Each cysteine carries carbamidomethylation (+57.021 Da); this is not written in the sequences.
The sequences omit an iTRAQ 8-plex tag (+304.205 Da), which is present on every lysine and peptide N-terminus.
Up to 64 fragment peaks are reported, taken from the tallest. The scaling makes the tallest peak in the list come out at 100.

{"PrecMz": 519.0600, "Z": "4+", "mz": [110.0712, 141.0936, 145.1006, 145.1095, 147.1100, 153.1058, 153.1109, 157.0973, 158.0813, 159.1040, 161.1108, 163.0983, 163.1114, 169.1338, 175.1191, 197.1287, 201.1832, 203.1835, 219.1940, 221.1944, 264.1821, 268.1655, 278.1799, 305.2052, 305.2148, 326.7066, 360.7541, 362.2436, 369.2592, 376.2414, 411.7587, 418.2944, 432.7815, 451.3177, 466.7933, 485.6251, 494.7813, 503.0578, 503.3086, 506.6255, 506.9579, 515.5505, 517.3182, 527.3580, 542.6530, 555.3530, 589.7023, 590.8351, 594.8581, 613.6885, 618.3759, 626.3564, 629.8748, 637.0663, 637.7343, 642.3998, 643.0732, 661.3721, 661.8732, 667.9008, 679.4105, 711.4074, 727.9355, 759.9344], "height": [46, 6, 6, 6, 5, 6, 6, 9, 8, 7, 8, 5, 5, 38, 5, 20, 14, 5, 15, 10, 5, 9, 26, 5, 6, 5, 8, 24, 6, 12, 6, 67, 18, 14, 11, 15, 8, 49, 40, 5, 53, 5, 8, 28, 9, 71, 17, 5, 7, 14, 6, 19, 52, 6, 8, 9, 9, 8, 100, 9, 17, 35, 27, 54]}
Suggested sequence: LHPVAAM[+15.9949]TPDRLK - very high
Molecular formula: C78[13C]14H157N25[15N]2O24S
Share of listed intensity explained: 72%
Backbone bonds with an ion: 10 of 12
Measured neutral mass: 2072.211 Da
Order taken from the database: P9-D10, R11-L12
Explained peaks:
110.0712: imm H
169.1338: internal PV-28
197.1287: internal PV
268.1655: internal PVA
278.1799: b2^2
305.2148: tag ion
326.7066: b3^2
360.7541: y3^2
376.2414: b4^2
411.7587: b5^2
418.2944: b1
451.3177: y1
466.7933: y5^2
503.0578: precursor-64^4
503.3086: precursor-64^4+i
506.9579: y11^3
517.3182: y6^2
527.3580: a2
555.3530: b2
590.8351: y7^2
626.3564: y8^2
629.8748: y9-64^2
661.8732: y9^2
679.4105: y10-64^2
711.4074: y10^2
727.9355: y11-64^2
759.9344: y11^2

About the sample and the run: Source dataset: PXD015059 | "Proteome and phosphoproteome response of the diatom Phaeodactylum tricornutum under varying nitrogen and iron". The sample material stems from Phaeodactylum tricornutum. Sample details: material: cells; fraction: fraction 3. Instrument of acquisition: LTQ Orbitrap Velos.